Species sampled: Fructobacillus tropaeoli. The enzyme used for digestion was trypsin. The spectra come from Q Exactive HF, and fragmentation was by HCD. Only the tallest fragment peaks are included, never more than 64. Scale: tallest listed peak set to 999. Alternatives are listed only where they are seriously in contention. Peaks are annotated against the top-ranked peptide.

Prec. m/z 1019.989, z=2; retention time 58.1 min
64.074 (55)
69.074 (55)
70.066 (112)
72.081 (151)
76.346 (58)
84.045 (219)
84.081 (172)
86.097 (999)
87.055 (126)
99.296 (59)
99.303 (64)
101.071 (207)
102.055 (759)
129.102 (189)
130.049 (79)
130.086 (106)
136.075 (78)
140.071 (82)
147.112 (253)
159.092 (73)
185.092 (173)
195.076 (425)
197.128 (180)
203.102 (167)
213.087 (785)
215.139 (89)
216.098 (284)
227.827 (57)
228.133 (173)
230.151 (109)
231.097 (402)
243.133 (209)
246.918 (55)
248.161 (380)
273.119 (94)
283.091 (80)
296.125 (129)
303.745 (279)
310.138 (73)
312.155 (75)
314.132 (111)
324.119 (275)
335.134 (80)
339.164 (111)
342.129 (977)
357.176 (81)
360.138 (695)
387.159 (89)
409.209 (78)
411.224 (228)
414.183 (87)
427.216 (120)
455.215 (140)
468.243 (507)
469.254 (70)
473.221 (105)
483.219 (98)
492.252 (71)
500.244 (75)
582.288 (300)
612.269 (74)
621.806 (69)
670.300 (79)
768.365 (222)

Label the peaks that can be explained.
84.045: immonium E-H2O; 84.081: immonium K-NH3; 86.097: immonium L/I; 87.055: immonium N; 102.055: a1; 129.102: y1-H2O; 130.086: y1-NH3; 136.075: immonium Y; 147.112: y1; 159.092: immonium W; 203.102: a2; 213.087: b2-H2O; 215.139: EL-CO internal; 216.098: NT internal; 228.133: LN internal; 230.151: y2-H2O; 231.097: b2; 243.133: EL internal; 248.161: y2; 273.119: NTG internal; 335.134: NGY internal; 339.164: ELN-H2O internal; 342.129: b3-H2O; 357.176: ELN internal; 360.138: b3; 387.159: NTGN internal; 411.224: y3; 455.215: b4-H2O; 468.243: y4; 473.221: b4; 582.288: y5; 670.300: b6-H2O; 768.365: y6

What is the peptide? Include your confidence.
ETELNTGNIDAIWNGYTK
Match probability: 99%

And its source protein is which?
Periplasmic component/domain (HisJ) (R53137_KAKDMLNK_00412, A0ABN9YQX9), residues 103 to 120; the same sequence is also encoded elsewhere (other genes: 1).